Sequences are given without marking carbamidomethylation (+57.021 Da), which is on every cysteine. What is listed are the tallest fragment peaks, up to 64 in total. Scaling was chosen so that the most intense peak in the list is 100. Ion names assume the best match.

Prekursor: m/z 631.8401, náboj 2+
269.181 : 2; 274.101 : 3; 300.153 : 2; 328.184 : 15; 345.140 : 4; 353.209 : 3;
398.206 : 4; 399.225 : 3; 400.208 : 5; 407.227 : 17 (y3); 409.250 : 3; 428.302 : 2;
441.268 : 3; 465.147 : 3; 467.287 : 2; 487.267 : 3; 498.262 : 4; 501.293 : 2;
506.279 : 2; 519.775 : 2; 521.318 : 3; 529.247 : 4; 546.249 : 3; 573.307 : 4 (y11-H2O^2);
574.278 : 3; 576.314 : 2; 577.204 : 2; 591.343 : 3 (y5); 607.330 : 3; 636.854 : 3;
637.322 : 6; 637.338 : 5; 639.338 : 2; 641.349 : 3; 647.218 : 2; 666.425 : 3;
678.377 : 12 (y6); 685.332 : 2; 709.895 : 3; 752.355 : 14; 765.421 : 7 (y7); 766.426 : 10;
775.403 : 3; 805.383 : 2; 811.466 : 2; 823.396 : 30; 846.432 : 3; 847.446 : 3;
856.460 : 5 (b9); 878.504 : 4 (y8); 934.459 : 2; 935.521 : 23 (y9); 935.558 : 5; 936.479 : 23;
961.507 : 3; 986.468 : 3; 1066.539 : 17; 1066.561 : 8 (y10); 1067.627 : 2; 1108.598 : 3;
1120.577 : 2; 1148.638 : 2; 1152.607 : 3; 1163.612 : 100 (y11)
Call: VPMGLSSALPYK, fairly confident, 90%
PTMs: none
Explained intensity: 42%
Taxon: Caulobacter vibrioides
Order taken from the database: A8-L9, P10-K12

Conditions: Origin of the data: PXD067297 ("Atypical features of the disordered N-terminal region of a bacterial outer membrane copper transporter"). Material from Caulobacter vibrioides NA1000 was analysed. Recorded for this sample: strain: NA1000; medium: PYE. The digestion used trypsin. Mass spectrometer: timsTOF Pro.